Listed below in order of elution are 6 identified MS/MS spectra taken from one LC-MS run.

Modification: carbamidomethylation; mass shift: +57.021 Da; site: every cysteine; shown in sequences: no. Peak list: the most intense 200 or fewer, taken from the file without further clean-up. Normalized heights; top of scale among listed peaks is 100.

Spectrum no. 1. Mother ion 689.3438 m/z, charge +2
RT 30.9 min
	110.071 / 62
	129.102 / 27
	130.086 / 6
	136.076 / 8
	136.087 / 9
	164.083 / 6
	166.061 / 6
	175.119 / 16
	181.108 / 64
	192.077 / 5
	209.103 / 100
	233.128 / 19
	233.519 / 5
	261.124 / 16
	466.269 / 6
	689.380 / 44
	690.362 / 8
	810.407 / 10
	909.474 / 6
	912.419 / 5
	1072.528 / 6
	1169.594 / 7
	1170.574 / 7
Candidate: HAPYVGESAFATK, probability 90%
Intensity explained: 76% | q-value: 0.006 | Stretches of unproven order: H1-A2, G6-A9, F10-K13
Peak labels: y4 at 466.269 | y8 at 810.407 | y9 at 909.474 | y10 at 1072.528 | y11 at 1169.594 | b2 at 209.103 | b9 at 912.419 | y1-H2O at 129.102 | y1-NH3 at 130.086 | a2 at 181.108 | int(PY-CO) at 233.128 | int(PY) at 261.124 | immonium H at 110.071 | immonium Y at 136.076

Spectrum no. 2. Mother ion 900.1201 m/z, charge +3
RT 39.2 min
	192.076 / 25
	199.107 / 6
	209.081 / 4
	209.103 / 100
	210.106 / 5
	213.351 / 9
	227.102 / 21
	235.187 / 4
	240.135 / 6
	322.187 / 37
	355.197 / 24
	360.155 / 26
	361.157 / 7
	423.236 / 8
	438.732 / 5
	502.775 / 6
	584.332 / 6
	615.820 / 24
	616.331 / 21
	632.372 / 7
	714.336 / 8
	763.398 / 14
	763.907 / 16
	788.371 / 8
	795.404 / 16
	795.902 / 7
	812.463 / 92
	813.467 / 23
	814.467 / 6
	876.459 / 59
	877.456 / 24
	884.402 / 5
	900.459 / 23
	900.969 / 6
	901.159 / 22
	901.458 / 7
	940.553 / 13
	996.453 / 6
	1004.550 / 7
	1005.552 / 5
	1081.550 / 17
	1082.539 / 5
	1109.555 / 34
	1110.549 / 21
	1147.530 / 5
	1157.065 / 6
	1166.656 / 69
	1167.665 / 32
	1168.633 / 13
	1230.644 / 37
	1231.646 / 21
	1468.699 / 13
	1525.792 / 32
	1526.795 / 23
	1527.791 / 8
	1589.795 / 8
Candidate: AHITCNKNGIPFDPEKPM[+15.9949]VTSGIR, probability 90%
Intensity explained: 83% | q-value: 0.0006 | Stretches of unproven order: A1-H2, C5-G9, P11-D13, P14-E15, P17-M18, V19-R24
Peak labels: y6 at 632.372 | y8 at 876.459 | y8++ at 438.732 | y9 at 1004.550 | y9++ at 502.775 | y11 at 1230.644 | y11++ at 615.820 | y14 at 1589.795 | y14++ at 795.404 | b2 at 209.103 | b3 at 322.187 | b4 at 423.236 | b9 at 996.453 | b10 at 1109.555 | b13 at 1468.699 | y8-CH4SO at 812.463 | y9-CH4SO at 940.553 | y11-CH4SO at 1166.656 | y14-CH4SO at 1525.792 | y14-CH4SO++ at 763.398 | a10 at 1081.550 | int(PE-CO) at 199.107 | int(PE) at 227.102 | int(PEK) at 355.197 | int(PFD) at 360.155 | b2 M+1 at 210.106 | int(PFD) M+1 at 361.157 | y14-CH4SO++ M+1 at 763.907 | y14++ M+1 at 795.902 | y8-CH4SO M+1 at 813.467 | y8-CH4SO M+2 at 814.467 | y8 M+1 at 877.456 | y9 M+1 at 1005.552 | b10 M+1 at 1110.549 | y11-CH4SO M+1 at 1167.665 | y11 M+1 at 1231.646 | y14-CH4SO M+1 at 1526.795 | y14-CH4SO M+2 at 1527.791

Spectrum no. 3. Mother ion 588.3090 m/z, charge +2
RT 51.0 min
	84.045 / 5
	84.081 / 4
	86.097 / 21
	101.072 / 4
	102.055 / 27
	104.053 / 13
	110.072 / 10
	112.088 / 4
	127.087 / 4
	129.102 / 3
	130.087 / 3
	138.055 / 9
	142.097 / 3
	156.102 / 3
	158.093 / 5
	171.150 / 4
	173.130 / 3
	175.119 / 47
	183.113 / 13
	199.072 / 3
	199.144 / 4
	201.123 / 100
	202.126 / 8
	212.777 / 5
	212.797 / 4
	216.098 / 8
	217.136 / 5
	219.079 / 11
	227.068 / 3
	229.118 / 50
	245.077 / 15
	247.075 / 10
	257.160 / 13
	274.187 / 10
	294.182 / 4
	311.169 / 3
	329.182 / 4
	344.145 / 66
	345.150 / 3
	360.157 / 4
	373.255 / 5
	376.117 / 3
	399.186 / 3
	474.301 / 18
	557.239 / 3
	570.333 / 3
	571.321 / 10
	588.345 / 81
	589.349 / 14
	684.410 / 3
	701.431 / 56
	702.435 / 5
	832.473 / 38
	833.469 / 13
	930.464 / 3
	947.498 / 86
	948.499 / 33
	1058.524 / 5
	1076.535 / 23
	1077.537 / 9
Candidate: VEDMLNTVVR, probability 99%
Intensity explained: 81% | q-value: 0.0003 | Stretches of unproven order: L5-N6
Peak labels: y1 at 175.119 | y2 at 274.187 | y3 at 373.255 | y4 at 474.301 | y6 at 701.431 | y7 at 832.473 | y8 at 947.498 | y9 at 1076.535 | b2 at 229.118 | b3 at 344.145 | y1-NH3 at 158.093 | y2-NH3 at 257.160 | y5-H2O at 570.333 | y5-NH3 at 571.321 | y6-NH3 at 684.410 | y8-NH3 at 930.464 | y9-H2O at 1058.524 | a2 at 201.123 | int(VV-CO) at 171.150 | int(VV) at 199.144 | int(NT) at 216.098 | int(DM-CO) at 219.079 | int(ED-H2O) at 227.068 | int(ED) at 245.077 | int(DM) at 247.075 | int(LNT-H2O) at 311.169 | int(LNT) at 329.182 | int(DML) at 360.157 | int(EDM) at 376.117 | immonium E-H2O at 84.045 | immonium L/I at 86.097 | immonium E at 102.055 | immonium M at 104.053 | immonium R-NH3 at 112.088 | a2 M+1 at 202.126 | b3 M+1 at 345.150 | y6 M+1 at 702.435 | y7 M+1 at 833.469 | y8 M+1 at 948.499 | y9 M+1 at 1077.537

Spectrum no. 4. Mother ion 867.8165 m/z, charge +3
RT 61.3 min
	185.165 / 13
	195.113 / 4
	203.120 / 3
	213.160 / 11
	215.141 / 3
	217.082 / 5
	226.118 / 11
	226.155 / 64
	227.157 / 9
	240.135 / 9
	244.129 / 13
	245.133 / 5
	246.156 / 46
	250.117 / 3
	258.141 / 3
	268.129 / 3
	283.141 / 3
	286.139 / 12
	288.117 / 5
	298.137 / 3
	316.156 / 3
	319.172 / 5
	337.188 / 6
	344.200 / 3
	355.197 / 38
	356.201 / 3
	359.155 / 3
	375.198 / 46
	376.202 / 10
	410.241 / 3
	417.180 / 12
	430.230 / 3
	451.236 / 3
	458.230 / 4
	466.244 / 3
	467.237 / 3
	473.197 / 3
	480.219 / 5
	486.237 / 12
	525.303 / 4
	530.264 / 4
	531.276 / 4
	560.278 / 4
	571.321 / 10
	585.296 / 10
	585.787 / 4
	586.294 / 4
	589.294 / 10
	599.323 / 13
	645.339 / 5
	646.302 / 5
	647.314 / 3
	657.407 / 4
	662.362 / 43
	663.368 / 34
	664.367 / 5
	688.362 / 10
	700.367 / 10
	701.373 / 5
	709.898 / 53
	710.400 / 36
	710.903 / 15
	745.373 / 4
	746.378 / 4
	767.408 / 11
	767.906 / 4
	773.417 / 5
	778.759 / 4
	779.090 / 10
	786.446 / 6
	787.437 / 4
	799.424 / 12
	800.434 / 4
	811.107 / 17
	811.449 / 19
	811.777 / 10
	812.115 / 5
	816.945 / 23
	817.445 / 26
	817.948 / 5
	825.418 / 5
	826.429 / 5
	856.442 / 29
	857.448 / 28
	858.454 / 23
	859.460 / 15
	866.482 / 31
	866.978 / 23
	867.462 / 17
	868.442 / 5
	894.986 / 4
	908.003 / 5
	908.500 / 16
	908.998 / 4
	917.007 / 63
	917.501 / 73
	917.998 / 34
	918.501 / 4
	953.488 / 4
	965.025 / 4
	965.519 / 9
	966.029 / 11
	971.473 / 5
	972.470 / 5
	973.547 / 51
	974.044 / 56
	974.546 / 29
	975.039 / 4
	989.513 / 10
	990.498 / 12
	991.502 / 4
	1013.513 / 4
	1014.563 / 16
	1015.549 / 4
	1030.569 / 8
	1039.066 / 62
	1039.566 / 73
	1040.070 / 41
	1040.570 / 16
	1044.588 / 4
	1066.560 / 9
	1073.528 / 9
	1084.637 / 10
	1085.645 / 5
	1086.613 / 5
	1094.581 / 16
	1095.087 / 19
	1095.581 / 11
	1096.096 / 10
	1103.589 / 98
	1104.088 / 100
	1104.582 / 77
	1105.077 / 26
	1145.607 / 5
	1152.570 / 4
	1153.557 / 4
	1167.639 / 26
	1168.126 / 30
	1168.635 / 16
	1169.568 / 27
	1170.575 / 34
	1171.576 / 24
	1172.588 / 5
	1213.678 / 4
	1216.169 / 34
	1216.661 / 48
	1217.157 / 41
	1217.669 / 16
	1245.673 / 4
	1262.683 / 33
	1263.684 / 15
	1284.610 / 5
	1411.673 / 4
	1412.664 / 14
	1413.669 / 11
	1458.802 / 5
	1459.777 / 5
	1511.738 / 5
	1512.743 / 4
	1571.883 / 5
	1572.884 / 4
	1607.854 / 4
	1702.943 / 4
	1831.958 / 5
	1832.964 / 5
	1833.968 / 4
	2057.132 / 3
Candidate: AVPKEMLTVVDRPVLQHVVDEAR, probability 90%
Intensity explained: 65% | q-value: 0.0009 | Stretches of unproven order: A1-V2, T8-V9, P13-V14, V19-D20, A22-R23
Peak labels: y2 at 246.156 | y3 at 375.198 | y5 at 589.294 | y6 at 688.362 | y7 at 825.418 | y8 at 953.488 | y9 at 1066.560 | y11 at 1262.683 | y12++ at 709.898 | y13++ at 767.408 | y14++ at 816.945 | y16++ at 917.007 | y17++ at 973.547 | y18++ at 1039.066 | y19++ at 1103.589 | y20++ at 1167.639 | y20+++ at 778.759 | y21++ at 1216.169 | y21+++ at 811.107 | b5 at 525.303 | y4-NH3 at 473.197 | y11-NH3 at 1245.673 | y16-H2O++ at 908.003 | y16-NH3++ at 908.500 | y17-NH3++ at 965.025 | y19-H2O++ at 1094.581 | int(VL-CO) at 185.165 | int(VL) at 213.160 | int(LT) at 215.141 | int(PK) at 226.155 | int(ML) at 245.133 | int(PKE-H2O) at 337.188 | int(PKE) at 355.197 | int(PKEM) at 486.237 | int(PKEML) at 599.323 | int(PKEMLT) at 700.367 | int(PK) M+1 at 227.157 | int(PKE) M+1 at 356.201 | y3 M+1 at 376.202 | int(PKEMLT) M+1 at 701.373 | y12++ M+1 at 710.400 | y12++ M+2 at 710.903 | y13++ M+1 at 767.906 | y20+++ M+1 at 779.090 | y14++ M+1 at 817.445 | y14++ M+2 at 817.948 | y7 M+1 at 826.429 | y16-NH3++ M+1 at 908.998 | y16++ M+1 at 917.501 | y16++ M+2 at 917.998 | y16++ M+3 at 918.501 | y17++ M+1 at 974.044 | y17++ M+2 at 974.546 | y18++ M+1 at 1039.566 | y18++ M+2 at 1040.070 | y18++ M+3 at 1040.570 | y19-H2O++ M+1 at 1095.087 | y19-H2O++ M+2 at 1095.581 | y19++ M+1 at 1104.088 | y19++ M+2 at 1104.582 | y19++ M+3 at 1105.077 | y21++ M+1 at 1216.661 | y21++ M+2 at 1217.157 | y21++ M+3 at 1217.669 | y11 M+1 at 1263.684

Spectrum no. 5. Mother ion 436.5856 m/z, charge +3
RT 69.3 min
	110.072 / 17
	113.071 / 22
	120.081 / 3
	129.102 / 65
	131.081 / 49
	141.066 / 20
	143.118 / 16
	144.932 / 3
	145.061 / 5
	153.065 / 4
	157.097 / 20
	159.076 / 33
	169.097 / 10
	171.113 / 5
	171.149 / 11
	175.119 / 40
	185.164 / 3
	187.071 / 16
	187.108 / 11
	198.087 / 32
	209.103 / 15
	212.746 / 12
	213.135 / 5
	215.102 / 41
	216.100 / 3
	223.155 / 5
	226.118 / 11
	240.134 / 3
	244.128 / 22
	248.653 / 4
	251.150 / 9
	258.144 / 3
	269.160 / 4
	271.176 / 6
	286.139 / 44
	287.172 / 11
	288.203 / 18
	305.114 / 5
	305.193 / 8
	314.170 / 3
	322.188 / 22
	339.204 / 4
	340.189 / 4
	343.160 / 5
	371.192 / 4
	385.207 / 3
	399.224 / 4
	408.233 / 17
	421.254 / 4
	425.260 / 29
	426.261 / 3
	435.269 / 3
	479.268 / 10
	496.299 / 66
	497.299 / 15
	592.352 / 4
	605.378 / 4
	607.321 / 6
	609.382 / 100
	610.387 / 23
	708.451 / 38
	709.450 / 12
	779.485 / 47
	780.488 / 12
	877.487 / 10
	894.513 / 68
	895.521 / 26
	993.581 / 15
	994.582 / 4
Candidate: ASGVVDAVLAHIR, probability 99%
Intensity explained: 90% | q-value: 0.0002 | Stretches of unproven order: A1-S2
Peak labels: y1 at 175.119 | y2 at 288.203 | y3 at 425.260 | y3++ at 213.135 | y4 at 496.299 | y4++ at 248.653 | y5 at 609.382 | y5++ at 305.193 | y6 at 708.451 | y7 at 779.485 | y8 at 894.513 | y9 at 993.581 | b2 at 159.076 | b3 at 216.100 | y2-NH3 at 271.176 | y3-NH3 at 408.233 | y4-NH3 at 479.268 | y5-NH3 at 592.352 | y8-NH3 at 877.487 | b2-H2O at 141.066 | b3-H2O at 198.087 | a2 at 131.081 | int(GV-CO) at 129.102 | int(AV-CO) at 143.118 | int(SG) at 145.061 | int(GV) at 157.097 | int(AV) at 171.113 | int(DA) at 187.071 | int(VD-CO) at 187.108 | int(AH) at 209.103 | int(VD) at 215.102 | int(HI-CO) at 223.155 | int(SGV-H2O) at 226.118 | int(SGV) at 244.128 | int(HI) at 251.150 | int(VDA) at 286.139 | int(VVD) at 314.170 | int(LAH) at 322.188 | int(GVVD) at 371.192 | int(VVDA) at 385.207 | int(DAVL) at 399.224 | int(VLAH) at 421.254 | int(LAHI) at 435.269 | immonium H at 110.072 | y3 M+1 at 426.261 | y4 M+1 at 497.299 | y5 M+1 at 610.387 | y6 M+1 at 709.450 | y7 M+1 at 780.488 | y8 M+1 at 895.521 | y9 M+1 at 994.582

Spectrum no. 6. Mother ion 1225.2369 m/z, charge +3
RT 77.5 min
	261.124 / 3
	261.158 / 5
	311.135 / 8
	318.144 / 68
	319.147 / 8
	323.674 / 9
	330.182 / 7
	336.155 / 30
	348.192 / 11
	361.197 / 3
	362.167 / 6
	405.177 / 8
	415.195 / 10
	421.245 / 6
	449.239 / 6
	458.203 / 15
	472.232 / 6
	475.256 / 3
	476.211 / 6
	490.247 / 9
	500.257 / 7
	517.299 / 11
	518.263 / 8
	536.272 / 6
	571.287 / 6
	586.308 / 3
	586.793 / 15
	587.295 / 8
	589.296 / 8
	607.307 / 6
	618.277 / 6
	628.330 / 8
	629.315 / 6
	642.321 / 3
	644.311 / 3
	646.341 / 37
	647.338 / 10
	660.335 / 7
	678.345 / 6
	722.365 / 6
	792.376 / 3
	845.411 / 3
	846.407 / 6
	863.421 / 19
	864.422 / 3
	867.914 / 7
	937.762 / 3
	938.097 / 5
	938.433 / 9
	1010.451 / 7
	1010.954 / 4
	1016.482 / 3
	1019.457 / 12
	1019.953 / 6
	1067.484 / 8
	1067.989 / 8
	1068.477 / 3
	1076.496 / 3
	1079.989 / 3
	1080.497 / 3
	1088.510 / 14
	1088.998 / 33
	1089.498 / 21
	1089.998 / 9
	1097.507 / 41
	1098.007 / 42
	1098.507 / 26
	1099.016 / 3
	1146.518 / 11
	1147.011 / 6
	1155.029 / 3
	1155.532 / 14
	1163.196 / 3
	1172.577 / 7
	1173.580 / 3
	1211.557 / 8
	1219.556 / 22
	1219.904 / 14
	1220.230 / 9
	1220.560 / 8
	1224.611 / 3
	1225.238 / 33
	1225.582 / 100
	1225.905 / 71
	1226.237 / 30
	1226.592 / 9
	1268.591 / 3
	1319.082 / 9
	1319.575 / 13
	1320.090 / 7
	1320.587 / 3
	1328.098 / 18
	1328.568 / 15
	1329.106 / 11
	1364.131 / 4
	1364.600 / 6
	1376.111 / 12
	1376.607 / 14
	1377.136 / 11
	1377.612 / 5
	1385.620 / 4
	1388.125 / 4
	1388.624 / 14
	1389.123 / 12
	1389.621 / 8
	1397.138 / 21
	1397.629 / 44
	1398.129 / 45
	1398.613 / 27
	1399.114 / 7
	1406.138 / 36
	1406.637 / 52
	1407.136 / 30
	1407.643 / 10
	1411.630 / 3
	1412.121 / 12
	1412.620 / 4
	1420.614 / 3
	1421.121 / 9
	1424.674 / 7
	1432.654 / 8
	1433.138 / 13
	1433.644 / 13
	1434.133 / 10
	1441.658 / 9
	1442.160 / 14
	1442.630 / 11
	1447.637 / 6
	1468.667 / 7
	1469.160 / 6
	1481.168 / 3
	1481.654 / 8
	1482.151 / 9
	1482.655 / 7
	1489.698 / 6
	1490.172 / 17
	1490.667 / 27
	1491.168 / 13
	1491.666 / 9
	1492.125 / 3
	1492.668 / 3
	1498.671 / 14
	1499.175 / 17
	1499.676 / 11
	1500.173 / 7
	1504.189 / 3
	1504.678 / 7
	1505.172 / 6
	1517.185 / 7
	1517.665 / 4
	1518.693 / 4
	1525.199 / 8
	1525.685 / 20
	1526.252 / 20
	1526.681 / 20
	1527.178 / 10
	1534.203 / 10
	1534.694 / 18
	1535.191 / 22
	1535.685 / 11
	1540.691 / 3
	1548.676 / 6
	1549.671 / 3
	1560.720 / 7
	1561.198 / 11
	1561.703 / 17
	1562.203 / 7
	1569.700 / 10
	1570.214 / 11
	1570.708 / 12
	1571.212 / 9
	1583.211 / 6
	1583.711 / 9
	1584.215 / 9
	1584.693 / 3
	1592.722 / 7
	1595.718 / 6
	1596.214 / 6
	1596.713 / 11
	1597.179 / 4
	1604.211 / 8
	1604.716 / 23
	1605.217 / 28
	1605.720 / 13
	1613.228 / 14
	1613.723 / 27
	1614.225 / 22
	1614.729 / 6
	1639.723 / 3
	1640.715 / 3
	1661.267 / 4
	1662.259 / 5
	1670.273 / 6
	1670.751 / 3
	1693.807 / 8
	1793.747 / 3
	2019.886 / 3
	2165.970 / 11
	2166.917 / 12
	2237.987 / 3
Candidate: TSFLSAANAPYIEDMQAEYERNPGAVSDEWRR, probability 90%
Intensity explained: 64% | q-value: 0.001 | Stretches of unproven order: T1-F3, P10-E13, M15-E18, Y19-N22, P23-A25, V26-D28, W30-R32
Peak labels: y3 at 517.299 | y4 at 646.341 | y4++ at 323.674 | y10 at 1172.577 | y10++ at 586.793 | y14++ at 867.914 | y18++ at 1097.507 | y19++ at 1155.029 | y23++ at 1406.138 | y24++ at 1441.658 | y25++ at 1498.671 | y26++ at 1534.203 | y28++ at 1613.228 | b3 at 336.155 | b4 at 449.239 | b5 at 536.272 | b6 at 607.307 | b7 at 678.345 | b9 at 863.421 | b25++ at 1364.131 | y4-H2O at 628.330 | y4-NH3 at 629.315 | y18-H2O++ at 1088.510 | y18-NH3++ at 1088.998 | y19-NH3++ at 1146.518 | y23-H2O++ at 1397.138 | y23-NH3++ at 1397.629 | y24-H2O++ at 1432.654 | y24-NH3++ at 1433.138 | y25-NH3++ at 1490.172 | y26-H2O++ at 1525.199 | y26-NH3++ at 1525.685 | y27-H2O++ at 1560.720 | y27-NH3++ at 1561.198 | y28-H2O++ at 1604.211 | y28-NH3++ at 1604.716 | y29-NH3++ at 1661.267 | b3-H2O at 318.144 | b5-H2O at 518.263 | b6-H2O at 589.296 | b7-H2O at 660.335 | b9-H2O at 845.411 | b9-NH3 at 846.407 | a4 at 421.245 | precursor+++ at 1225.238 | int(PY) at 261.124 | int(FL) at 261.158 | int(SFL-H2O) at 330.182 | int(SFL) at 348.192 | int(EWR) at 472.232 | int(PYIED) at 618.277 | b3-H2O M+1 at 319.147 | y10++ M+1 at 587.295 | y4 M+1 at 647.338 | b9 M+1 at 864.422 | y18-NH3++ M+1 at 1089.498 | y18-NH3++ M+2 at 1089.998 | y18++ M+1 at 1098.007 | y18++ M+2 at 1098.507 | y18++ M+3 at 1099.016 | y19-NH3++ M+1 at 1147.011 | y10 M+1 at 1173.580 | precursor+++ M+1 at 1225.582 | precursor+++ M+2 at 1225.905 | precursor+++ M+3 at 1226.237 | y23-NH3++ M+1 at 1398.129 | y23++ M+1 at 1406.637 | y23++ M+2 at 1407.136 | y23++ M+3 at 1407.643 | y24-NH3++ M+1 at 1433.644 | y24++ M+1 at 1442.160 | y25-NH3++ M+1 at 1490.667 | y25-NH3++ M+2 at 1491.168 | y25-NH3++ M+3 at 1491.666 | y25++ M+1 at 1499.175 | y25++ M+2 at 1499.676 | y25++ M+3 at 1500.173 | y26++ M+1 at 1534.694 | y26++ M+2 at 1535.191 | y26++ M+3 at 1535.685 | y27-NH3++ M+1 at 1561.703 | y27-NH3++ M+2 at 1562.203 | y28-NH3++ M+1 at 1605.217 | y28-NH3++ M+2 at 1605.720 | y28++ M+1 at 1613.723 | y28++ M+2 at 1614.225 | y28++ M+3 at 1614.729

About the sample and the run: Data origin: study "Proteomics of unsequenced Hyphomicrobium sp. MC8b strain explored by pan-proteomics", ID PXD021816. Species: Hyphomicrobium sp. MC8b. Differential label-free shotgun proteomics of the unsequenced dichloromethane-degrading bacterium Hyphomicrobium sp. MC8b grown with dichloromethane or methanol as sole carbon source (five biological replicates each in the study), searched against a pan-proteome database of 13 Hyphomicrobium genomes. The aim was to identify proteins needed for dichloromethane degradation, notably the DcmA dehalogenase. Cell pellets lysed in LDS buffer with bead beating; short SDS-PAGE, single gel band in-gel trypsin digestion; nanoLC C18 90-min gradient on Q Exactive HF, Top20 data-dependent HCD, label-free quantification. The sample: strain: MC8b; material: cells; medium: mineral minimal medium; time: exponential phase; genome: PRJEB40967. The protease used was trypsin. Acquisition instrument: Q Exactive HF.